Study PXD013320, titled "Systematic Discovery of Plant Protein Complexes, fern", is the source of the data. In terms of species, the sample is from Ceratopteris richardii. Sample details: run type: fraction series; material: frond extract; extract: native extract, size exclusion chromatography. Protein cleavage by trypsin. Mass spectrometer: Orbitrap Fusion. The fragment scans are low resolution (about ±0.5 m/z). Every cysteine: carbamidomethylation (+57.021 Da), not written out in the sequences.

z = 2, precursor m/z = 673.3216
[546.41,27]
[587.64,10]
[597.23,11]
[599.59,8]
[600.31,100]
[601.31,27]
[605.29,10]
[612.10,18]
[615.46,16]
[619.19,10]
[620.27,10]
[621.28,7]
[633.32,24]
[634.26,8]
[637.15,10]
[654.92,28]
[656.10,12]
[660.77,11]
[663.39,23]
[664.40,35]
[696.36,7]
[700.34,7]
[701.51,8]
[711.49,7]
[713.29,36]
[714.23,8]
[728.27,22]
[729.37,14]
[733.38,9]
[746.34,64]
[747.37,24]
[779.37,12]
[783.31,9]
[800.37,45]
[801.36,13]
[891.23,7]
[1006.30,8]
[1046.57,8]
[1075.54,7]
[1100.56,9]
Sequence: SLVDMSLPYSFS, 90%
Modified residues: none | Monoisotopic mass: 1344.6272 Da | Error: +1.1 ppm | Matched intensity: 61% | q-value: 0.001 | Protein match: Intradiol ring-cleavage dioxygenases domain-containing protein (KP509_17G004600, A0A8T2SSF1) | Species: Ceratopteris richardii | Precursor neutral mass: 1344.629 Da
What each peak is: 546.41: b5 | 600.31: y5 | 601.31: y5 13C | 605.29: a6 | 633.32: b6 | 634.26: b6 13C | 664.40: parent-18^2+ | 696.36: y6-17 | 713.29: y6 | 714.23: y6 13C | 746.34: b7 | 747.37: b7 13C | 800.37: y7 | 801.36: y7 13C | 1046.57: y9 | 1075.54: b10-18